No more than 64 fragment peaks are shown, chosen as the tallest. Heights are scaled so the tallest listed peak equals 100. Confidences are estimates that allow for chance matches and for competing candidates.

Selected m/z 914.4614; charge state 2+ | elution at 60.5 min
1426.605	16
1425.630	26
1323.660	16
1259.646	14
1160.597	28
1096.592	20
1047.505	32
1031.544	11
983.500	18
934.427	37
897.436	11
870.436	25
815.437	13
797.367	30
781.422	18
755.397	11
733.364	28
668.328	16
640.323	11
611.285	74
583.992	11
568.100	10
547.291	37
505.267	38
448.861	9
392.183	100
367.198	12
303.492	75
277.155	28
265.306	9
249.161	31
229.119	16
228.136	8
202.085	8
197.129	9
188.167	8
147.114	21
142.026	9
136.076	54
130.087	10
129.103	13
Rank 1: YLDLYLIHWPM[Oxidation]GYK 99%
Modifications: oxidation on M11
Chemical formula: C90H126N18O21S
Theoretical neutral mass: 1826.9066 Da
Share of listed intensity explained: 68%
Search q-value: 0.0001
Measured neutral mass: 1826.908 Da
Residues whose order the peaks leave open: Y1-L2, P10-M11, G12-Y13
Peak identities:
1426.605	16 "?"
1425.630	26 "?"
1323.660	16 "y10"
1259.646	14 "?"
1160.597	28 "y9"
1096.592	20 "y9-CH4SO"
1047.505	32 "y8"
1031.544	11 "?"
983.500	18 "?"
934.427	37 "y7"
897.436	11 "?"
870.436	25 "?"
815.437	13 "?"
797.367	30 "y6"
781.422	18 "b6"
755.397	11 "?"
733.364	28 "y6-CH4SO"
668.328	16 "b5"
640.323	11 "?"
611.285	74 "y5"
583.992	11 "?"
568.100	10 "?"
547.291	37 "y5-CH4SO"
505.267	38 "b4"
448.861	9 "?"
392.183	100 "b3"
367.198	12 "y3"
303.492	75 "?"
277.155	28 "b2"
265.306	9 "?"
249.161	31 "a2"
229.119	16 "int(LD)"
228.136	8 "?"
202.085	8 "?"
197.129	9 "?"
188.167	8 "?"
147.114	21 "y1"
142.026	9 "?"
136.076	54 "immonium Y"
130.087	10 "y1-NH3"
129.103	13 "y1-H2O"

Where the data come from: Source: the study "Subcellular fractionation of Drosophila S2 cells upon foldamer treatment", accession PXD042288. Derived from Drosophila melanogaster. Recorded for this sample: material: cultured cells; medium: Schneider's Drosophila medium; time: 48 h. Proteins were subjected to digestion with trypsin. The fragmentation method was HCD, and the measurements were made on Q Exactive HF.